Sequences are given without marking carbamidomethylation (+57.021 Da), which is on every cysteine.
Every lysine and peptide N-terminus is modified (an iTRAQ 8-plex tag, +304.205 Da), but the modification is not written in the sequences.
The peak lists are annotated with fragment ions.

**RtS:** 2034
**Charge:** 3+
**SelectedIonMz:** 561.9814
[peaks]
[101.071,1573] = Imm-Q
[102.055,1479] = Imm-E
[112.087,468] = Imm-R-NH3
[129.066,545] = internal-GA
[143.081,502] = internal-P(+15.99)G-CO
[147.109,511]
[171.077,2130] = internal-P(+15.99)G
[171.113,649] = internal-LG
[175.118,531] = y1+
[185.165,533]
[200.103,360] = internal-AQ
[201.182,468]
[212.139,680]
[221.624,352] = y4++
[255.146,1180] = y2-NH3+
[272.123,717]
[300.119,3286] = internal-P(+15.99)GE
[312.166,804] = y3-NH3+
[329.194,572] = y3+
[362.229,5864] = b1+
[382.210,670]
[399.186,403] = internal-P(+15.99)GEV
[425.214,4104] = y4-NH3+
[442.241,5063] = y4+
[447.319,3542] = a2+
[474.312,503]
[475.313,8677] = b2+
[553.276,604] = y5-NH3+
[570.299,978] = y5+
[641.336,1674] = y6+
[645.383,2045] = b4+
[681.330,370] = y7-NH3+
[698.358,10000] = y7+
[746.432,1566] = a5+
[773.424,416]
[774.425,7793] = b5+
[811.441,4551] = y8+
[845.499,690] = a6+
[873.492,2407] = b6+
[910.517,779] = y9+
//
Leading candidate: GLP(+15.99)GEVLGAQP(+15.99)GPR [moderate]
Neutral mass: 1682.922 Da

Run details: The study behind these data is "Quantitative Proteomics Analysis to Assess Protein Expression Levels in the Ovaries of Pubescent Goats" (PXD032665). Taxonomy: Capra hircus. The sample: strain: Anhui white goat; material: ovary; itraq mix: prepubertal and pubertal ovaries. enzyme=trypsin. Instrument for these spectra: Q Exactive HF.